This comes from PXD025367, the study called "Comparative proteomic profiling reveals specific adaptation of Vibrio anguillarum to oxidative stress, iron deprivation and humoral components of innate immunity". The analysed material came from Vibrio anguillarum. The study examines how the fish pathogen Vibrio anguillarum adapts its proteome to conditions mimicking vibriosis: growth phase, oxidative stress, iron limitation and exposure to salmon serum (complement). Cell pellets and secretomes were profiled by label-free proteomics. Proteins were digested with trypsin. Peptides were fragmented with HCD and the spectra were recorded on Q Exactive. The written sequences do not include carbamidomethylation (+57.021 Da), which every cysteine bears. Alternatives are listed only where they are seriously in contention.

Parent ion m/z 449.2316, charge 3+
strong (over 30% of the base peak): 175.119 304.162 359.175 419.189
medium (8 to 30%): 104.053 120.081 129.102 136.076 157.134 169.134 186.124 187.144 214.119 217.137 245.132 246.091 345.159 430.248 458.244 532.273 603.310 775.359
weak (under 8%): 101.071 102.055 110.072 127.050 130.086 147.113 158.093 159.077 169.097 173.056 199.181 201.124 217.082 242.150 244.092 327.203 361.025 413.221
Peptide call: IMNVLGDAIDER
Probability correct: 99%
Modifications: none | Molecular formula: C56H96N16O20S | Theoretical neutral mass: 1344.6708 Da | Cleavages seen: 9 of 11 | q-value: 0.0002 | Protein's organism: Vibrio anguillarum | Measured neutral mass: 1344.673 Da | Residues whose order the peaks leave open: I1-M2, G6-D7
Peak identities:
* 175.119 = y1
* 304.162 = y2
* 419.189 = y3
* 532.273 = y4
* 603.310 = y5
* 775.359 = y7
* 245.132 = b2
* 359.175 = b3
* 458.244 = b4
* 158.093 = y1-NH3
* 217.137 = a2
* 430.248 = a4
* 173.056 = int GD
* 186.124 = int NV-CO
* 214.119 = int NV
* 244.092 = int GDA
* 246.091 = int MN
* 327.203 = int NVL
* 345.159 = int MNV
* 102.055 = immonium E
* 104.053 = immonium M